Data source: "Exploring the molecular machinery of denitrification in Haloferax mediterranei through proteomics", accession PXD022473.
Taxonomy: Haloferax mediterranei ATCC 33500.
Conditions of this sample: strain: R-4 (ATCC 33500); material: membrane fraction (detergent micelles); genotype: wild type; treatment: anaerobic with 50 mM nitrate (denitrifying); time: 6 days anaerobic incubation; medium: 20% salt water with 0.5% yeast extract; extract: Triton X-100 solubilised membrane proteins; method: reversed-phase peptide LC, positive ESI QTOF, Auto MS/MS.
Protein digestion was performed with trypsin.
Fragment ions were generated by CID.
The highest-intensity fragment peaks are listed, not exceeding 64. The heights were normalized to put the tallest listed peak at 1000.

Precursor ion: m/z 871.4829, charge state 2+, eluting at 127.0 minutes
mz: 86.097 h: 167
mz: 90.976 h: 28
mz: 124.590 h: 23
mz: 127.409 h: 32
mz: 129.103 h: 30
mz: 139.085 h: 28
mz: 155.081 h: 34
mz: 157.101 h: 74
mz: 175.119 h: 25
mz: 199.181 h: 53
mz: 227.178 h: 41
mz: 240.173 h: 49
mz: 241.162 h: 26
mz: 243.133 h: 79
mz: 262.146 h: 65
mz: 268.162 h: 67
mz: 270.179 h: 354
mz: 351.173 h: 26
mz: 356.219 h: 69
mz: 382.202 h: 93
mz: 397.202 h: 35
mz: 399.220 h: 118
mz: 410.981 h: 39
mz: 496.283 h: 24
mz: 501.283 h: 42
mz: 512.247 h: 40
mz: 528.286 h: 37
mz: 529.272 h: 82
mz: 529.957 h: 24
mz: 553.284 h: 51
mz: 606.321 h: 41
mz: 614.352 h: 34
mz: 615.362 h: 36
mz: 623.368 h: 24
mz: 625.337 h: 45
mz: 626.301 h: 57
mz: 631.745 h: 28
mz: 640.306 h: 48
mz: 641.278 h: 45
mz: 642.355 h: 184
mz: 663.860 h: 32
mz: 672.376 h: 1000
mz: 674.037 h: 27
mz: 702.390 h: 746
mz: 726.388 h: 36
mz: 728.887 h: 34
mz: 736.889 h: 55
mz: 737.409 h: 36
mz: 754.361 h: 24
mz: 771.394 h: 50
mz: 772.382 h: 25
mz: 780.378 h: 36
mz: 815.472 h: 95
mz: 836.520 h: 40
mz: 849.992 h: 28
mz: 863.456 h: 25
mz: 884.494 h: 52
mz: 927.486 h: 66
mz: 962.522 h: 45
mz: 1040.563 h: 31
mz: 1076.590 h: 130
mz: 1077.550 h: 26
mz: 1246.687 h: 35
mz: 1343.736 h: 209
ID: [Carbamyl]-LLEPGINFIPPFVSR, high
PTMs: carbamylation on the N-terminus
Mass error: -2.9 ppm
Matched intensity: 71%
Backbone bonds with an ion: 10 of 14
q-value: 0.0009
From protein: Phosphoesterase (hflC, I3R2N0)
Protein's organism: Haloferax mediterranei
Peak assignments:
mz: 86.097 h: 167 assignment: Imm-L/I
mz: 90.976 h: 28 assignment: n/a
mz: 124.590 h: 23 assignment: n/a
mz: 127.409 h: 32 assignment: n/a
mz: 129.103 h: 30 assignment: a1
mz: 139.085 h: 28 assignment: n/a
mz: 155.081 h: 34 assignment: internal PG
mz: 157.101 h: 74 assignment: n/a
mz: 175.119 h: 25 assignment: y1
mz: 199.181 h: 53 assignment: n/a
mz: 227.178 h: 41 assignment: n/a
mz: 240.173 h: 49 assignment: n/a
mz: 241.162 h: 26 assignment: n/a
mz: 243.133 h: 79 assignment: internal LE
mz: 262.146 h: 65 assignment: y2
mz: 268.162 h: 67 assignment: internal PGI
mz: 270.179 h: 354 assignment: b2
mz: 351.173 h: 26 assignment: n/a
mz: 356.219 h: 69 assignment: n/a
mz: 382.202 h: 93 assignment: n/a
mz: 397.202 h: 35 assignment: internal LEPG
mz: 399.220 h: 118 assignment: b3
mz: 410.981 h: 39 assignment: n/a
mz: 496.283 h: 24 assignment: b4
mz: 501.283 h: 42 assignment: n/a
mz: 512.247 h: 40 assignment: n/a
mz: 528.286 h: 37 assignment: n/a
mz: 529.272 h: 82 assignment: internal PGINF
mz: 529.957 h: 24 assignment: n/a
mz: 553.284 h: 51 assignment: b5
mz: 606.321 h: 41 assignment: n/a
mz: 614.352 h: 34 assignment: n/a
mz: 615.362 h: 36 assignment: n/a
mz: 623.368 h: 24 assignment: n/a
mz: 625.337 h: 45 assignment: n/a
mz: 626.301 h: 57 assignment: n/a
mz: 631.745 h: 28 assignment: n/a
mz: 640.306 h: 48 assignment: n/a
mz: 641.278 h: 45 assignment: n/a
mz: 642.355 h: 184 assignment: internal PGINFI
mz: 663.860 h: 32 assignment: y12-17(2+)
mz: 672.376 h: 1000 assignment: y12(2+)
mz: 674.037 h: 27 assignment: n/a
mz: 702.390 h: 746 assignment: y6
mz: 726.388 h: 36 assignment: n/a
mz: 728.887 h: 34 assignment: n/a
mz: 736.889 h: 55 assignment: y13(2+)
mz: 737.409 h: 36 assignment: n/a
mz: 754.361 h: 24 assignment: n/a
mz: 771.394 h: 50 assignment: n/a
mz: 772.382 h: 25 assignment: n/a
mz: 780.378 h: 36 assignment: n/a
mz: 815.472 h: 95 assignment: y7
mz: 836.520 h: 40 assignment: n/a
mz: 849.992 h: 28 assignment: n/a
mz: 863.456 h: 25 assignment: n/a
mz: 884.494 h: 52 assignment: n/a
mz: 927.486 h: 66 assignment: b8
mz: 962.522 h: 45 assignment: y8
mz: 1040.563 h: 31 assignment: b9
mz: 1076.590 h: 130 assignment: y9
mz: 1077.550 h: 26 assignment: n/a
mz: 1246.687 h: 35 assignment: y11
mz: 1343.736 h: 209 assignment: y12